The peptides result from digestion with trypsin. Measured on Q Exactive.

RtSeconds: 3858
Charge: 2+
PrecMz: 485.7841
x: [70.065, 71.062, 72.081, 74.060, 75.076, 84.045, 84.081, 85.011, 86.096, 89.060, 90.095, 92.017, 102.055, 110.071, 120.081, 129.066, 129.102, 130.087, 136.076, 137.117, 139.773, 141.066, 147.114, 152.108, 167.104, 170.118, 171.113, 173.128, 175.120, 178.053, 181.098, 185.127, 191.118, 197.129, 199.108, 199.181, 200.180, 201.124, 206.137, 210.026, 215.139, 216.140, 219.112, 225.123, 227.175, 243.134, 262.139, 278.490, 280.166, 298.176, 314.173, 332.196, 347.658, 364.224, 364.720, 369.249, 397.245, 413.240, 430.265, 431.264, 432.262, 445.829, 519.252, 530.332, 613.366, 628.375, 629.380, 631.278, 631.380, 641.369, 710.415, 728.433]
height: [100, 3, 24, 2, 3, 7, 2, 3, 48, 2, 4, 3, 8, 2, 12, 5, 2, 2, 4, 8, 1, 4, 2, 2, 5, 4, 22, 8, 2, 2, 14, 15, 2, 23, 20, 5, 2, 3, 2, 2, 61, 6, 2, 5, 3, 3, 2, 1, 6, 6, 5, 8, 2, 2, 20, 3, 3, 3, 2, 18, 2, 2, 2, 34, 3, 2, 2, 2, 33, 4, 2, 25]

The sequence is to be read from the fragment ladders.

The precursor sits at m/z 485.7841 with charge 2+, so the neutral mass is 969.554 Da.

y series, read from the C-terminus, starting from water plus a proton (19.018):
y1 185.127: +166.109 = R(+10.01)
y2 332.196: +147.069 = F
y3 431.264: +99.068 = V
y4 530.332: +99.068 = V
y5 631.380: +101.048 = T
y6 728.433: +97.053 = P
Remaining mass between the last y ion and MH+: 242.13 = a gap, perhaps E + L/I, or K + N

That gives <gap 242.13>PTVVFR(+10.01); these steps do not settle the rest.

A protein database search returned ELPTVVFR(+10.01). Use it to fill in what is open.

EL accounts for the 242.13 gap (calc. 242.127).
The peptide's calculated mass is 969.552 Da.

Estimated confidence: very strong
Identified fragments: 185.13 = y1 +R(+10.01); 332.20 = y2 +F; 431.26 = y3 +V; 530.33 = y4 +V; 631.38 = y5 +T; 728.43 = y6 +P; 364.72 = y6^2+; 243.13 = b2 +EL; 613.37 = y5-H2O; 225.12 = b2-H2O; 102.06 = a1; 215.14 = a2; 171.11 = int PT-CO; 173.13 = int TV-CO; 181.10 = int PT-H2O; 199.11 = int PT; 201.12 = int TV; 280.17 = int PTV-H2O; 298.18 = int PTV; 397.25 = int PTVV; 70.07 = P immonium; 72.08 = V immonium; 74.06 = T immonium; 84.05 = E-H2O immonium; 86.10 = L/I immonium; 120.08 = F immonium